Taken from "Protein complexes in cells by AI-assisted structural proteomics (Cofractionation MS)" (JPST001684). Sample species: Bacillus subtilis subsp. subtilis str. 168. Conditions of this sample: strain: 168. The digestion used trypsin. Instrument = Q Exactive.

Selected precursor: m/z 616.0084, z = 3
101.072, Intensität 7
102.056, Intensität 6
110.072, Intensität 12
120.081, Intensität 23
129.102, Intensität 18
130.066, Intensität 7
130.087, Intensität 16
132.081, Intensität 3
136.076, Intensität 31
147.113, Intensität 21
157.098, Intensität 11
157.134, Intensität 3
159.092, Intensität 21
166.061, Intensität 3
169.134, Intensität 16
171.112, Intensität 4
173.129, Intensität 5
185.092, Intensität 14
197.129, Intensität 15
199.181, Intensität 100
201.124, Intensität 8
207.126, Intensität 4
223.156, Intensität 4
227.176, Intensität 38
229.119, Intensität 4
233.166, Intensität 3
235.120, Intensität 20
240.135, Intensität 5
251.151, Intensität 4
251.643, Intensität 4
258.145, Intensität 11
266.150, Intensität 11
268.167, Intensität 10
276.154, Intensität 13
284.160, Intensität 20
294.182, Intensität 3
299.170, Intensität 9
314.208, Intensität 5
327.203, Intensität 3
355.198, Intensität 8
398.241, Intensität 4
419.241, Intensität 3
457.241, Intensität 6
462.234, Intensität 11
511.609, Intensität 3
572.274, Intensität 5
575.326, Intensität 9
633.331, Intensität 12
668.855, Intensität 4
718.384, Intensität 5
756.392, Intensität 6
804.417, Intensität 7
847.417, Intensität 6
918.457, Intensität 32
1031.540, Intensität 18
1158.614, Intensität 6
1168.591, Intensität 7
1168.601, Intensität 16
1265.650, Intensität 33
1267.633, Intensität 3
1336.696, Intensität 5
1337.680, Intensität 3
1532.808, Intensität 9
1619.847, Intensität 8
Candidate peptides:
  LLSPIAPHLAEELWEK: fairly high, 90%
Modifications: none
Formula: C87H136N20O24
Calculated monoisotopic mass: 1845.0036 Da
Share of listed intensity explained: 40%
Bonds covered: 6 of 15
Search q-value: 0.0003
Protein match: Leucine--tRNA ligase (leuS, A0AAQ3EXZ1)
Protein positions: 704-719
Observed mass: 1845.003 Da
Ions assigned: 147.113 -> y1 | 276.154 -> y2 | 462.234 -> y3 | 718.384 -> y12^2 | 1532.808 -> y13 | 511.609 -> y13^3 | 1619.847 -> y14 | 227.176 -> b2 | 314.208 -> b3 | 129.102 -> y1-18 | 130.087 -> y1-17 | 258.145 -> y2-18 | 199.181 -> a2 | 419.241 -> int(IAPH) | 102.056 -> imm. E | 110.072 -> imm. H | 159.092 -> imm. W